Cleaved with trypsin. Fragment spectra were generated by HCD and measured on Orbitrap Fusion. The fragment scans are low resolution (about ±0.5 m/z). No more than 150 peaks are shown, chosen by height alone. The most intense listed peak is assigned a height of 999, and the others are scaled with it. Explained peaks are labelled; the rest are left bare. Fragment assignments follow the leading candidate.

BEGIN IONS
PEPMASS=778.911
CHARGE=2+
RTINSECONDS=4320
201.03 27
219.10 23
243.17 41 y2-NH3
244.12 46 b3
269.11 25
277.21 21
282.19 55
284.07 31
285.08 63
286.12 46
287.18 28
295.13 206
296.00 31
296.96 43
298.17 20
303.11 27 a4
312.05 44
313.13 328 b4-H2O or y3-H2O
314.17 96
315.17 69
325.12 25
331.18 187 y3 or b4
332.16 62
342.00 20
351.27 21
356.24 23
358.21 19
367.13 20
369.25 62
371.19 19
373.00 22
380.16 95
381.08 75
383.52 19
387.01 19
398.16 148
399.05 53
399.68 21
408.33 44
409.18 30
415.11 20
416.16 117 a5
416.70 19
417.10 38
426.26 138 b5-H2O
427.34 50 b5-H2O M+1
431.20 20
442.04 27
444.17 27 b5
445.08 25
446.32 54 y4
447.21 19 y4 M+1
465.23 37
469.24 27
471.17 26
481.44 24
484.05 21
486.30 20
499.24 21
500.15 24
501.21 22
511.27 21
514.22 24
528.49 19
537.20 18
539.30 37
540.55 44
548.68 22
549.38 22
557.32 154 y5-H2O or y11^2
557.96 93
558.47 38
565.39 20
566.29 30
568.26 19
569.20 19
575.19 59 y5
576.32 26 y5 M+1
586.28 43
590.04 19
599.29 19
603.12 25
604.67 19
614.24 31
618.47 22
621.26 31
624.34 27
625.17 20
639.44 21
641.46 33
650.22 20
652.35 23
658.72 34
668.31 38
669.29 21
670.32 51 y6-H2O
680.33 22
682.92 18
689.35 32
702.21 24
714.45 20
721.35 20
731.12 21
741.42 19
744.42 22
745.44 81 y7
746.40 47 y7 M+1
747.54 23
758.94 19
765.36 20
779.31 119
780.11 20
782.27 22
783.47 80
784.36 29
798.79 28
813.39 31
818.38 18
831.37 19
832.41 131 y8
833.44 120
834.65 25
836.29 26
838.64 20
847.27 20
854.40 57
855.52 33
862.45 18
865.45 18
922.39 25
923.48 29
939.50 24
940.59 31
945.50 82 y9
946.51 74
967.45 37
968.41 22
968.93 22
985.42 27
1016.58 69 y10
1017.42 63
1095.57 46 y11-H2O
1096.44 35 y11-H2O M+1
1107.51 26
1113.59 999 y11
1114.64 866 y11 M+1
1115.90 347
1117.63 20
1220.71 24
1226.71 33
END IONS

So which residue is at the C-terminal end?
Lysine, written K.

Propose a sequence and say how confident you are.
#1 EGGSIPALSGLEDALK - 98%

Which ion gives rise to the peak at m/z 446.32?
The peak at m/z 446.32 belongs to y4, i.e. the last 4 residues (DALK), charge 1+.

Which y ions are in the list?
y4, y5, y7, y8, y9, y10 and y11.

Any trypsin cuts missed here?
There are none.

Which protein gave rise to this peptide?
Signal recognition particle subunit SRP54, chloroplastic (FFC, P37107), residues 510 to 525; number of other genes with the same peptide: 1.